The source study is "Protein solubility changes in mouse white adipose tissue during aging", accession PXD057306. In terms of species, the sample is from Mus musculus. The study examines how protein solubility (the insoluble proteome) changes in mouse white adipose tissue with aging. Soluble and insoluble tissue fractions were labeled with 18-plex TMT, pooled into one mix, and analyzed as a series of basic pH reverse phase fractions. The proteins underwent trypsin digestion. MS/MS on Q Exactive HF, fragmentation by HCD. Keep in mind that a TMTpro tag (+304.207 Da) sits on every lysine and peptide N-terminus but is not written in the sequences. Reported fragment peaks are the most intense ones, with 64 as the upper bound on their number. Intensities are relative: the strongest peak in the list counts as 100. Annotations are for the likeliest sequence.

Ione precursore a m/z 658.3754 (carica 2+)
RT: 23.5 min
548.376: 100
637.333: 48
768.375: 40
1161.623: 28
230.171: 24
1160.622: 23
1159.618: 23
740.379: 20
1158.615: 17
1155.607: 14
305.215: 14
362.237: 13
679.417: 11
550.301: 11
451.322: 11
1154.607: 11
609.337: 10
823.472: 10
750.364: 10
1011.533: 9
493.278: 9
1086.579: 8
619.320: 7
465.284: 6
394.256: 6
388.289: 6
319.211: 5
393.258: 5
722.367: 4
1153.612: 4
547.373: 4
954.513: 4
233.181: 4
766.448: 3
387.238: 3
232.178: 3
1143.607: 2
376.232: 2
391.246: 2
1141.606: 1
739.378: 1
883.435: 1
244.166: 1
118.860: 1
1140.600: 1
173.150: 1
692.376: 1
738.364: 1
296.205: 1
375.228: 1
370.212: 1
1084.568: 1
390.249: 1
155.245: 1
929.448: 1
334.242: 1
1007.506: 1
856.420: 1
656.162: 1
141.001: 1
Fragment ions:
- 451.322: y(1)
- 548.376: y(2)
- 679.417: y(3)
- 766.448: y(4)
- 823.472: y(5)
- 954.513: y(6)
- 362.237: b(1)
- 493.278: b(2)
- 550.301: b(3)
- 637.333: b(4)
- 768.375: b(5)
- 619.320: b(4)-H2O
- 750.364: b(5)-H2O
- 334.242: a(1)
- 465.284: a(2)
- 609.337: a(4)
- 740.379: a(5)
- 305.215: intact tag
Best match: GMGSMPK (high)
Precursor mass error: +5.9 ppm; Explained intensity: 59%; Bond coverage: 6 of 6; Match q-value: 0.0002; Protein: Coronin-1B (Coro1b, Q9WUM3); Species: Mus musculus; Measured neutral mass: 1314.736 Da; Order not fixed by the main ion series: none